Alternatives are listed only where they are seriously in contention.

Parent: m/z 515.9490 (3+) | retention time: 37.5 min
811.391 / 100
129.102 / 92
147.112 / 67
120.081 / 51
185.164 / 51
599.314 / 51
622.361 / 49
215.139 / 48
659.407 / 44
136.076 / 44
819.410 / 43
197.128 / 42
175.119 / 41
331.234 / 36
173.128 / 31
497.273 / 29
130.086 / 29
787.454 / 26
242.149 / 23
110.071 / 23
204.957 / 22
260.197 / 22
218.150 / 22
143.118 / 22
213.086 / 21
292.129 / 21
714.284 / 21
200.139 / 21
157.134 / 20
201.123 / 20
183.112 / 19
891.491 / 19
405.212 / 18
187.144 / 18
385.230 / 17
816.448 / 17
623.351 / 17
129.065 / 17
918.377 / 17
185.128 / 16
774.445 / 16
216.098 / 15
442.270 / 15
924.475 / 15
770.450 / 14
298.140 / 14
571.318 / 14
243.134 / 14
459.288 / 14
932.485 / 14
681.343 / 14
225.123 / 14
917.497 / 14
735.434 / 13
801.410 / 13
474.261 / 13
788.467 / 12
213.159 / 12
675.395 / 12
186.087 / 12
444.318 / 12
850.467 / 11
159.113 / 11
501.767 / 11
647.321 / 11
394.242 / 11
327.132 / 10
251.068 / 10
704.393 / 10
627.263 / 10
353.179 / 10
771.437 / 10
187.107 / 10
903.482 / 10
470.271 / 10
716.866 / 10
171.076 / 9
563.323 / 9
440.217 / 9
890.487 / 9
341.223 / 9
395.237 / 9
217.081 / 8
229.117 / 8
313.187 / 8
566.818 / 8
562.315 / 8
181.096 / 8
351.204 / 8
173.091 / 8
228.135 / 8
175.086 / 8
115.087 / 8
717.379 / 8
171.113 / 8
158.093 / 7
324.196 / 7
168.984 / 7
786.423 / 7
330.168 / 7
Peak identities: 147.11 y1, 218.15 y2, 331.23 y3, 459.29 y4, 622.36 y5, 735.43 y6, 850.47 y7, 474.26 y8++, 716.87 y12++, 185.13 b2, 341.22 b3, 470.27 b4, 599.31 b5, 811.39 b7, 924.48 b8, 129.10 y1-H2O, 130.09 y1-NH3, 200.14 y2-H2O, 201.12 y2-NH3, 442.27 y4-NH3, 157.13 a2, 571.32 a5, 313.19 int. QIA, 405.21 int. IYQ, 136.08 imm Y
Sequence: LAREEPDIYQIAK 99%
Calculated mass: 1544.8199 Da; Precursor mass error: +3.4 ppm; Share of listed intensity explained: 37%; Bond coverage: 12 of 12; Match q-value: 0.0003; Protein match: Tight junction protein 1 (TJP1, Q07157); Position in protein: 661-673; Organism: Homo sapiens; Order taken from the database: none

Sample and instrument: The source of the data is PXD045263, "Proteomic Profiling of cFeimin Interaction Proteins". The sample originates from Homo sapiens. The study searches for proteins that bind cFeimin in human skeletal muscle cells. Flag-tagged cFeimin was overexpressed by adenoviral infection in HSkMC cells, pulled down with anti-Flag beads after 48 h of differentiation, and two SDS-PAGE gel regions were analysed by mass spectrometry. Experimental condition: strain: HSkMC; material: skeletal muscle cells; genotype: overexpression of Flag-tagged cFeimin; treatment: adenoviral infection; bait Flag-cFeimin; time: 48 h differentiation; extract: anti-Flag (DYKDDDK) agarose pull-down; fraction: gel region 75-150 kDa. Digestion enzyme: trypsin. Instrument: Orbitrap Fusion, HCD.